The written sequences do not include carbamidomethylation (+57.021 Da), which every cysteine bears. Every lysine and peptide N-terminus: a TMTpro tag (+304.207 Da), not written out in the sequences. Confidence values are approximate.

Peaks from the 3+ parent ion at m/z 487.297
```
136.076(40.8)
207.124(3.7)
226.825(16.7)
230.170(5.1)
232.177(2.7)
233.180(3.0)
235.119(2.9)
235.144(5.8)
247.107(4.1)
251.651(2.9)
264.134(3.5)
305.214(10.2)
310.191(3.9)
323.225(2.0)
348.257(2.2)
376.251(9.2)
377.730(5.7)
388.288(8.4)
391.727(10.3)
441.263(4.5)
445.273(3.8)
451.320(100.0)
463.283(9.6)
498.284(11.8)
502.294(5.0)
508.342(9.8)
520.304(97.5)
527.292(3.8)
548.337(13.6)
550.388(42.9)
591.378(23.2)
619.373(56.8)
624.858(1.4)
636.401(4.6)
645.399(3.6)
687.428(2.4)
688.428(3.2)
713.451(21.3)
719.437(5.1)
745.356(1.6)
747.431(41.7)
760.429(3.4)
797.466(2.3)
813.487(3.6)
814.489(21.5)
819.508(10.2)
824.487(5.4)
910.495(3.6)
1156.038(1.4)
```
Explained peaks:
  136.076 imm. Y
  305.214 whole tag
  348.257 a1+
  376.251 b1+
  445.273 b2-H2O+
  451.320 y1+
  463.283 b2+
  502.294 b3-H2O+
  520.304 b3+
  550.388 y2+
  591.378 a4+
  619.373 b4+
  713.451 y3+
  719.437 a5+
  747.431 b5+
  824.487 y4-NH3+
  910.495 b6+
Match: ASGVQYVK 0.99
Theoretical neutral mass: 1458.8692 Da
Matched intensity: 72%
Cleavages seen: 7 of 7
Neutral mass: 1458.869 Da

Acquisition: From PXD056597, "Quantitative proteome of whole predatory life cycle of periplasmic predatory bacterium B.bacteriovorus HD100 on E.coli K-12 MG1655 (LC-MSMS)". The sample material stems from Bdellovibrio bacteriovorus HD100. The sample: strain: HD100 and K-12 MG1655; material: cell pellet; genotype: wild type; medium: Ca/HEPES buffer. The protease here was trypsin. MS used: Orbitrap Fusion Lumos.